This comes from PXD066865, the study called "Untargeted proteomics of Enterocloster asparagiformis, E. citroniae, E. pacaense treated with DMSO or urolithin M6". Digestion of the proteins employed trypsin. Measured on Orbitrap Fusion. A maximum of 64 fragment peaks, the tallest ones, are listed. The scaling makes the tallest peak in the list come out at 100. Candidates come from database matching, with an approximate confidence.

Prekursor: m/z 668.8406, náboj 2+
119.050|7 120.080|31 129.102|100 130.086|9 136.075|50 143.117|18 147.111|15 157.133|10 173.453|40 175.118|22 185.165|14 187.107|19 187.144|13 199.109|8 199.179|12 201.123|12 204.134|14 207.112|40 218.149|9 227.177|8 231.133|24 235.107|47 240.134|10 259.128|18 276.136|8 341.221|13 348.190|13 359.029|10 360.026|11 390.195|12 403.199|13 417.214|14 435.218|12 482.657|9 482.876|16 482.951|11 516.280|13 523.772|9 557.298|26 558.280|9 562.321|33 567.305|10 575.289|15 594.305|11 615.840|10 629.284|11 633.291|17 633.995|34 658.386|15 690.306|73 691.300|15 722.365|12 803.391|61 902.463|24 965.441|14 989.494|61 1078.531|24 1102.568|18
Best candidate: AYISVLGNEDAGK 0.99
Molecular formula: C58H93N15O21; Theoretical neutral mass: 1335.6670 Da; Intensity explained: 52%; Cleavages seen: 9 of 12; Measured neutral mass: 1335.667 Da
Fragment assignments:
119.050|7 [none] 120.080|31 [none] 129.102|100 [y1-H2O] 130.086|9 [y1-NH3] 136.075|50 [imm Y] 143.117|18 [none] 147.111|15 [y1] 157.133|10 [none] 173.453|40 [none] 175.118|22 [none] 185.165|14 [none] 187.107|19 [y2-NH3] 187.144|13 [none] 199.109|8 [none] 199.179|12 [none] 201.123|12 [internal IS] 204.134|14 [y2] 207.112|40 [a2] 218.149|9 [none] 227.177|8 [none] 231.133|24 [none] 235.107|47 [b2] 240.134|10 [none] 259.128|18 [none] 276.136|8 [none] 341.221|13 [none] 348.190|13 [b3] 359.029|10 [none] 360.026|11 [none] 390.195|12 [y4] 403.199|13 [none] 417.214|14 [b4-H2O] 435.218|12 [b4] 482.657|9 [none] 482.876|16 [none] 482.951|11 [none] 516.280|13 [b5-H2O] 523.772|9 [none] 557.298|26 [none] 558.280|9 [none] 562.321|33 [none] 567.305|10 [none] 575.289|15 [none] 594.305|11 [none] 615.840|10 [none] 629.284|11 [none] 633.291|17 [y6] 633.995|34 [none] 658.386|15 [none] 690.306|73 [y7] 691.300|15 [none] 722.365|12 [none] 803.391|61 [y8] 902.463|24 [y9] 965.441|14 [none] 989.494|61 [y10] 1078.531|24 [none] 1102.568|18 [y11]